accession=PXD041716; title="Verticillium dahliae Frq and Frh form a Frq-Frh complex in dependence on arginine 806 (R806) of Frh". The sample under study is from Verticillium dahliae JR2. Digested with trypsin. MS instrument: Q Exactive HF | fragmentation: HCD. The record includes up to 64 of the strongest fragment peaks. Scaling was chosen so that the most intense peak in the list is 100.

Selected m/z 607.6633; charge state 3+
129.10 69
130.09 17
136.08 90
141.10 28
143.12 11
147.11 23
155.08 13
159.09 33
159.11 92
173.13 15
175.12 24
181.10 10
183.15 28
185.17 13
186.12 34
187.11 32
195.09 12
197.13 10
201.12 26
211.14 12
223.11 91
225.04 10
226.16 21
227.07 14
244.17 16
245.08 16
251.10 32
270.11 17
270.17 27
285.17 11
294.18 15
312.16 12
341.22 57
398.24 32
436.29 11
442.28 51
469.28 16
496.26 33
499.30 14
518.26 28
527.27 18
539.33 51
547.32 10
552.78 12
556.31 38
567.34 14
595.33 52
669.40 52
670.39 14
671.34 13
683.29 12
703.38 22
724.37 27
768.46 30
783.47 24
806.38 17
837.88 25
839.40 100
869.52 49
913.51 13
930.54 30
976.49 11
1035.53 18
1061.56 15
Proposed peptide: (+57.02)-RAPGGVEDITVISAGPPK
ID confidence: fair
Could also be: none
Assigned peaks:
129.10 69 y(1)-H2O
130.09 17 y(1)-NH3
136.08 90 ?
141.10 28 ?
143.12 11 ?
147.11 23 y(1)
155.08 13 ?
159.09 33 ?
159.11 92 ?
173.13 15 ?
175.12 24 ?
181.10 10 ?
183.15 28 ?
185.17 13 ?
186.12 34 ?
187.11 32 ?
195.09 12 ?
197.13 10 ?
201.12 26 ?
211.14 12 ?
223.11 91 ?
225.04 10 ?
226.16 21 y(2)-H2O
227.07 14 ?
244.17 16 y(2)
245.08 16 ?
251.10 32 ?
270.11 17 ?
270.17 27 ?
285.17 11 b(2)
294.18 15 ?
312.16 12 ?
341.22 57 y(3)
398.24 32 y(4)
436.29 11 ?
442.28 51 ?
469.28 16 y(5)
496.26 33 b(5)
499.30 14 ?
518.26 28 b(10)-H2O^2+
527.27 18 b(10)^2+
539.33 51 ?
547.32 10 ?
552.78 12 ?
556.31 38 y(6)
567.34 14 a(6)
595.33 52 b(6)
669.40 52 ?
670.39 14 ?
671.34 13 ?
683.29 12 ?
703.38 22 b(14)-H2O^2+
724.37 27 b(7)
768.46 30 y(8)
783.47 24 ?
806.38 17 ?
837.88 25 ?
839.40 100 b(8)
869.52 49 y(9)
913.51 13 ?
930.54 30 ?
976.49 11 ?
1035.53 18 b(10)-H2O
1061.56 15 ?